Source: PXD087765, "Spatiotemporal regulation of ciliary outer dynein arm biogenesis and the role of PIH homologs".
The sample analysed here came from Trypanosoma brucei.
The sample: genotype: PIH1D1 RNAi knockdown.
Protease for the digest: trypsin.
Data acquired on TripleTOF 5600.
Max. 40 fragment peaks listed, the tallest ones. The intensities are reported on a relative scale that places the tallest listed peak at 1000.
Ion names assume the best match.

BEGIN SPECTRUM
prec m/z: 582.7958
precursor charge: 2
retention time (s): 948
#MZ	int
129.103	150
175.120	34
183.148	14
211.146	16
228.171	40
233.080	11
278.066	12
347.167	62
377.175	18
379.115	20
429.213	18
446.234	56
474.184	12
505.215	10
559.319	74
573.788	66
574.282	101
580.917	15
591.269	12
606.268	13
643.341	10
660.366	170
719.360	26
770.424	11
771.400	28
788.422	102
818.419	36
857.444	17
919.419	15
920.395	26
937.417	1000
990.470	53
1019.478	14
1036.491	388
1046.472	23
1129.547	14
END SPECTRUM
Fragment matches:
175.120 → y1+ +R
347.167 → y3+ +GD
446.234 → y4+ +V
559.319 → y5+ +L
660.366 → y6+ +T
788.422 → y7+ +Q
937.417 → y8+ +C(+45.99)
1036.491 → y9+ +V
228.171 → b2+ +KV
377.175 → b3+ +C(+45.99)
505.215 → b4+ +Q
606.268 → b5+ +T
719.360 → b6+ +L
818.419 → b7+ +V
990.470 → b9+ +GD
429.213 → y4-NH3+
643.341 → y6-NH3+
770.424 → y7-H2O+
771.400 → y7-NH3+
919.419 → y8-H2O+
920.395 → y8-NH3+
1019.478 → y9-NH3+
211.146 → b2-NH3+
857.444 → b8-H2O+
573.788 → p-H2O++
574.282 → p-NH3++
278.066 → internal C(+45.99)Q
379.115 → internal C(+45.99)QT
Rank 1: KVC(+45.99)QTLVGDR
How sure: confident
Lower-ranked matches: n/a
Modifications: methylthio (MMTS) blocking on C3
Intensity explained: 91%
From protein: Dynein light chain, putative (Tb11.02.5620, Q384P4)